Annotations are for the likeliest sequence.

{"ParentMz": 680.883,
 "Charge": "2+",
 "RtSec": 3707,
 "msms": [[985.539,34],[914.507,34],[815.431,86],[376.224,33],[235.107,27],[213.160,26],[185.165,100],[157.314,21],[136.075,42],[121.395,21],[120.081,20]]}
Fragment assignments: 185.165: a2, 815.431: y9, 136.075: imm. Y, 985.539: y11, 914.507: y10, 376.224: b3, 235.107: internal YA, 213.160: b2
Potential peptides:
1. VIYAVSGSAPLGAR | good, 90%
PTMs: none; Molecular formula: C61H101N17O18; Monoisotopic mass: 1359.7510 Da; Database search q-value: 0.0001; Observed mass: 1359.751 Da

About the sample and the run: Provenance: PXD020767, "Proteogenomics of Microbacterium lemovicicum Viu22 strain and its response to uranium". The origin of the sample is Microbacterium sp. LEw-1055. The sample: strain: Viu22. Digestion protease: trypsin. Instrument: Q Exactive HF.